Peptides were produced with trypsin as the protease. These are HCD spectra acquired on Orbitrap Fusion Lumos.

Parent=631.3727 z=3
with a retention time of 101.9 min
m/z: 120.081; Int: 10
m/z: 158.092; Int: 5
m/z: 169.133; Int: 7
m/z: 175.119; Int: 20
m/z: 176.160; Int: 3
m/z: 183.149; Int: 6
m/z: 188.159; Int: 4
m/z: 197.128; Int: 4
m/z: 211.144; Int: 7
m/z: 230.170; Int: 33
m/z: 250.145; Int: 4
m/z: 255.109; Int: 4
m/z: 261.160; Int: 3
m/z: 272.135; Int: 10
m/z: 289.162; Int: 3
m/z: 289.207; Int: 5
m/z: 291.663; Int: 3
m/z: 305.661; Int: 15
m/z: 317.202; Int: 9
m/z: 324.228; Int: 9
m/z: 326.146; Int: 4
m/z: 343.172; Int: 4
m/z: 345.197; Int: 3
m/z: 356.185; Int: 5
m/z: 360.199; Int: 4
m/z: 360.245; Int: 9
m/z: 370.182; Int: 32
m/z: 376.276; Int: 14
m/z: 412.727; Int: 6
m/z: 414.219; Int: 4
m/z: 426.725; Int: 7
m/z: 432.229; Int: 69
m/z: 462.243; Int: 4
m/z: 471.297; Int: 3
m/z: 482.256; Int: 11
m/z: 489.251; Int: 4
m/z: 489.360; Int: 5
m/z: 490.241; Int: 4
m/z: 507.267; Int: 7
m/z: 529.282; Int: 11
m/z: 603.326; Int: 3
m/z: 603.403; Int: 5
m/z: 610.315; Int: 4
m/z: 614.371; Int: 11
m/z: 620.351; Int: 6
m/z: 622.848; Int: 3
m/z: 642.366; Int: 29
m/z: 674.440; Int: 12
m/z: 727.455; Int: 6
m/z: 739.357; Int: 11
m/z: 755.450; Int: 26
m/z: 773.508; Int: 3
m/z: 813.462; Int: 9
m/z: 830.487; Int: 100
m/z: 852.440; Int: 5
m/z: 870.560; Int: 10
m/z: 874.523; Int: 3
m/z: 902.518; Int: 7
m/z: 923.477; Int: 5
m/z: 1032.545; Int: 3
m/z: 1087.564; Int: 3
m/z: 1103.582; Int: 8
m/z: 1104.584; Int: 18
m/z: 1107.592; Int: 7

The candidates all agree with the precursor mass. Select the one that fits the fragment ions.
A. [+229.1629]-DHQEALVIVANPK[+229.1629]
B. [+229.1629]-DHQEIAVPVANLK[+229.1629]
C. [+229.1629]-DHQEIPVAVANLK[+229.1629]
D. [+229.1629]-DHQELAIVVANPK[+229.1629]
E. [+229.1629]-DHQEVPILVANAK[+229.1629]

Candidate B. Matched b and y ions by option: 10 for A, 16 for B, 13 for C, 11 for D and 7 for E.

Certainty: 99%
Peak assignments: tag ion = 230.170; b(4)^2+ = 370.182; b(3)^2+ = 305.661; y(1) = 376.276; y(4) = 674.440; b(2) = 482.256; b(4) = 739.357; y(6) = 870.560; a(1) = 317.202; b(5)^2+ = 426.725; b(6) = 923.477; b(5) = 852.440; y(3) = 603.403; y(2) = 489.360; b(3) = 610.315; b(6)^2+ = 462.243; b(1) = 345.197; y(5) = 773.508
Probable second peptide in the scan: [+229.1629]-SDPILFANR/2 at m/z 631.36, with y(1) = 175.119; y(2) = 289.162; y(3) = 360.199; b(2) = 432.229; y(4) = 507.267; b(3) = 529.282; y(5) = 620.351; b(4) = 642.366; b(5) = 755.450; y(7) = 830.487; b(6) = 902.518